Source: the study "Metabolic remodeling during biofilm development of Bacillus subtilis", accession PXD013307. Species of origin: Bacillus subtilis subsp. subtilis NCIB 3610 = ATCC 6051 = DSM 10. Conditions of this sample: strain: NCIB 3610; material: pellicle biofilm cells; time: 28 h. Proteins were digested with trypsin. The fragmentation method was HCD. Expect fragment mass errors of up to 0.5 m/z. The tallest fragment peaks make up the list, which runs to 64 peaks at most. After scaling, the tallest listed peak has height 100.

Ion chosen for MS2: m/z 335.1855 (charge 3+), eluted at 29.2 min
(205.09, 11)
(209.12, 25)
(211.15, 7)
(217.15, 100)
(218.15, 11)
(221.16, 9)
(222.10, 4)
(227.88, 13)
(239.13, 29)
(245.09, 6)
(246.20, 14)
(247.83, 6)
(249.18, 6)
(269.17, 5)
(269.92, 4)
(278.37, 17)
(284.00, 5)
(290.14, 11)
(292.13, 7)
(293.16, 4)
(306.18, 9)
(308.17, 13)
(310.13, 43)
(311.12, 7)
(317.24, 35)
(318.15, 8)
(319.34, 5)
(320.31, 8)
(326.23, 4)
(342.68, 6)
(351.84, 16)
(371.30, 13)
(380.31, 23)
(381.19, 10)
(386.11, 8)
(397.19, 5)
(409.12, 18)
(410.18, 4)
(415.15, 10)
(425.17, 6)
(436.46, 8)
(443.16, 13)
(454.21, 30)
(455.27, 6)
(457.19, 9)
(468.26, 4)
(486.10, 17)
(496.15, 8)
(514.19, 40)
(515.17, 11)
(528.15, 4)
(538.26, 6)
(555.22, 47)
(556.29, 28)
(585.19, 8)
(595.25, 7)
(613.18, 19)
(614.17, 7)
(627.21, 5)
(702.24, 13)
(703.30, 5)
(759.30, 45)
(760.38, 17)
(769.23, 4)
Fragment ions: [(246.20, "y2 +VK"), (317.24, "y3 +A"), (454.21, "y4 +H"), (227.88, "y4^2"), (555.22, "y5 +T"), (278.37, "y5^2"), (702.24, "y6 +F"), (351.84, "y6^2"), (759.30, "y7 +G"), (380.31, "y7^2"), (245.09, "b2 +ML"), (217.15, "a2"), (455.27, "y4 M+1"), (703.30, "y6 M+1"), (760.38, "y7 M+1")]
First choice: MLGFTHAVK (99%)
Elemental formula: C46H74N12O11S
Cleavages seen: 6 of 8
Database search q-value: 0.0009
Source protein: Fe(3+)-citrate-binding protein YfmC (yfmC, O34348)
Observed mass: 1002.535 Da
Residues whose order the peaks leave open: M1-L2, V8-K9